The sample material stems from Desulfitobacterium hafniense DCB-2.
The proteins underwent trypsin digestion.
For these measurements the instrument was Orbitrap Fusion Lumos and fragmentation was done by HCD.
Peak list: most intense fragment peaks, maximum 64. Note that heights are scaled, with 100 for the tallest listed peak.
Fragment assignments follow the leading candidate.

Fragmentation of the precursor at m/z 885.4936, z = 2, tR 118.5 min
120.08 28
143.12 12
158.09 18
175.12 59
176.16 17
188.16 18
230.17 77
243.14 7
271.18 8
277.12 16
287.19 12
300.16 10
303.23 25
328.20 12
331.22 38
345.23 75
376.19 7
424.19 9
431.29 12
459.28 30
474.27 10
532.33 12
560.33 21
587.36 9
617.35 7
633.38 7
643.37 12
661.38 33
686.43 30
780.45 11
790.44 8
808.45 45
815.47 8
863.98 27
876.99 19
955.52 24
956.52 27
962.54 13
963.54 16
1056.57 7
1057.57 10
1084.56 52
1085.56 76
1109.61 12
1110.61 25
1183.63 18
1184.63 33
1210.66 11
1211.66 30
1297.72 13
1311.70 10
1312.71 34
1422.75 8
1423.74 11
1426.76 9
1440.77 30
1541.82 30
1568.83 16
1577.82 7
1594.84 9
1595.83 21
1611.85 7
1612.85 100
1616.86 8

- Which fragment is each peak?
  175.12: y1, 345.23: y3, 474.27: y4, 587.36: y5, 686.43: y6, 815.47: y7, 962.54: y8, 1109.61: y9, 1210.66: y10, 1311.70: y11, 331.22: b1, 459.28: b2, 560.33: b3, 661.38: b4, 808.45: b5, 955.52: b6, 1084.56: b7, 1183.63: b8, 158.09: y1-NH3, 271.18: y2-NH3, 328.20: y3-NH3, 1422.75: y12-NH3, 643.37: b4-H2O, 790.44: b5-H2O, 303.23: a1, 431.29: a2, 532.33: a3, 633.38: a4, 780.45: a5, 1056.57: a7, 243.14: LE internal, 277.12: FE internal, 300.16: LEG internal, 376.19: FEV internal, 424.19: FFE internal, 120.08: Imm-F, 230.17: intact tag, 956.52: b6 M+1, 1423.74: y12-NH3 M+1

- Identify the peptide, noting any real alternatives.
  #1 [+229.1629]-TQTTFFEVLEGIR (prob. 99%)

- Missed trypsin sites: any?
  None present.